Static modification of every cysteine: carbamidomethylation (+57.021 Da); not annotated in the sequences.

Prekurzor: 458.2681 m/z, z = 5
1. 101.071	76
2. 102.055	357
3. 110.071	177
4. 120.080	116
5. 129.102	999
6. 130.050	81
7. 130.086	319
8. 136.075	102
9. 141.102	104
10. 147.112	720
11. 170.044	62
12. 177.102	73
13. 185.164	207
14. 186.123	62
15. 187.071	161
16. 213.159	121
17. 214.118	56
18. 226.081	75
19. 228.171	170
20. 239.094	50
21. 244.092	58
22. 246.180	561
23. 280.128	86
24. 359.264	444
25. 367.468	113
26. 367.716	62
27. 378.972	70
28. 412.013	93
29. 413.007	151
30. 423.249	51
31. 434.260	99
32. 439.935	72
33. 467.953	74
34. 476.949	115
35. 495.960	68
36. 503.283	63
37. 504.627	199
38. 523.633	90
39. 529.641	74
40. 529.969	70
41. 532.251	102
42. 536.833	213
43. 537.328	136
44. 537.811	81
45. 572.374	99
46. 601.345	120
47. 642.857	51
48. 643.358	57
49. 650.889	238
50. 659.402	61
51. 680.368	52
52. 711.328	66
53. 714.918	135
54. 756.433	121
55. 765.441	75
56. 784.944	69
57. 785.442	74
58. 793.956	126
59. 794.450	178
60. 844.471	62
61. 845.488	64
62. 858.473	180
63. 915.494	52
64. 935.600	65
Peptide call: VKLERPVIHIDQTGENVIVK
Confidence: secure
Mods: none; Molecular formula: C102H175N29O30; Calculated monoisotopic mass: 2286.3060 Da; Precursor error: -0.8 ppm; Source protein: Amine oxidase [flavin-containing] B (Maob, Q8BW75); Organism: Mus musculus; Stretches of unproven order: V1-K2, L3-I8, I10-D11
Marked peaks:
1. 101.071	76 "imm(Q)"
2. 102.055	357 "imm(E)"
3. 110.071	177 "imm(H)"
4. 120.080	116 "unknown"
5. 129.102	999 "y1-H2O+"
6. 130.050	81 "unknown"
7. 130.086	319 "y1-NH3+"
8. 136.075	102 "unknown"
9. 141.102	104 "unknown"
10. 147.112	720 "y1+"
11. 170.044	62 "unknown"
12. 177.102	73 "unknown"
13. 185.164	207 "VI-CO internal"
14. 186.123	62 "NV-CO internal"
15. 187.071	161 "GE internal"
16. 213.159	121 "VI internal"
17. 214.118	56 "NV internal"
18. 226.081	75 "unknown"
19. 228.171	170 "b2+"
20. 239.094	50 "unknown"
21. 244.092	58 "DQ internal"
22. 246.180	561 "y2+"
23. 280.128	86 "unknown"
24. 359.264	444 "y3+"
25. 367.468	113 "unknown"
26. 367.716	62 "unknown"
27. 378.972	70 "unknown"
28. 412.013	93 "unknown"
29. 413.007	151 "unknown"
30. 423.249	51 "unknown"
31. 434.260	99 "b11+++"
32. 439.935	72 "unknown"
33. 467.953	74 "unknown"
34. 476.949	115 "b12+++"
35. 495.960	68 "unknown"
36. 503.283	63 "unknown"
37. 504.627	199 "unknown"
38. 523.633	90 "unknown"
39. 529.641	74 "b14+++"
40. 529.969	70 "unknown"
41. 532.251	102 "unknown"
42. 536.833	213 "b9++"
43. 537.328	136 "unknown"
44. 537.811	81 "unknown"
45. 572.374	99 "y5+"
46. 601.345	120 "unknown"
47. 642.857	51 "unknown"
48. 643.358	57 "unknown"
49. 650.889	238 "b11++"
50. 659.402	61 "unknown"
51. 680.368	52 "unknown"
52. 711.328	66 "unknown"
53. 714.918	135 "b12++"
54. 756.433	121 "b13-H2O++"
55. 765.441	75 "b13++"
56. 784.944	69 "b14-H2O++"
57. 785.442	74 "b14-NH3++"
58. 793.956	126 "b14++"
59. 794.450	178 "b14++ iso1"
60. 844.471	62 "unknown"
61. 845.488	64 "unknown"
62. 858.473	180 "b15++"
63. 915.494	52 "b16++"
64. 935.600	65 "b8+"

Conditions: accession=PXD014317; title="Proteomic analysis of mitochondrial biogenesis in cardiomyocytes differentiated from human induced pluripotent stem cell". Species listed for the study: Homo sapiens and Mus musculus. Recorded for this sample: material: heart; time: adult (90 days); extract: mitochondria-enriched protein extract. The proteins were cleaved with trypsin. Instrument used: Q Exactive.